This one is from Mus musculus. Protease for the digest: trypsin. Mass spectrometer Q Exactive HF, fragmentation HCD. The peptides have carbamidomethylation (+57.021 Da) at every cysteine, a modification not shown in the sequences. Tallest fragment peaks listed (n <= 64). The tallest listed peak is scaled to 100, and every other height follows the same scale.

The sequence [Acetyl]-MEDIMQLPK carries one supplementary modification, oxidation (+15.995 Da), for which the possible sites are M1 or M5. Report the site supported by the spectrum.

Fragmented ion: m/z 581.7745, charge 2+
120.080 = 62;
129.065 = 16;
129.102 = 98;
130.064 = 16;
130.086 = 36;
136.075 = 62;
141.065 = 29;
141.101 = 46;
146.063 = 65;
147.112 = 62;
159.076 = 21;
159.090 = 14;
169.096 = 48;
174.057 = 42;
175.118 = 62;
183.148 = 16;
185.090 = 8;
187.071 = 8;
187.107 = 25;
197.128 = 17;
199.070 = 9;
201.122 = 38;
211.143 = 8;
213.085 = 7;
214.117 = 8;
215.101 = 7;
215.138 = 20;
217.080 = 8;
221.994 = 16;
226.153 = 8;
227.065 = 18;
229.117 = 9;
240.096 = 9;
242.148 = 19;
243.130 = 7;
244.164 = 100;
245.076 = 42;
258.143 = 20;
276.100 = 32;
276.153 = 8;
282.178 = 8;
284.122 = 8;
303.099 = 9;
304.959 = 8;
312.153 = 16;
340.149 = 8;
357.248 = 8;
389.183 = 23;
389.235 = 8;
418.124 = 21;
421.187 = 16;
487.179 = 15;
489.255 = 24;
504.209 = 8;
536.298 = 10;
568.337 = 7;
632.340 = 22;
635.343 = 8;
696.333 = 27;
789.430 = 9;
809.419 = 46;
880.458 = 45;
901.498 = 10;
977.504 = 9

M5 carries the modification: [Acetyl]-MEDIM[Oxidation]QLPK. Ion evidence (b1+ at 174.057, b3+ at 418.124 and y5+ at 632.340) fits M5, not M1.

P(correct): 0.99
Assigned peaks:
244.164,y2+
129.102,y1-H2O+
146.063,a1+
147.112,y1+
174.057,b1+
130.086,y1-NH3+
389.183,internal IM[Oxidation]Q
632.340,y5+
418.124,b3+
303.099,b2+
504.209,internal DIM[Oxidation]Q
226.153,y2-H2O+
357.248,y3+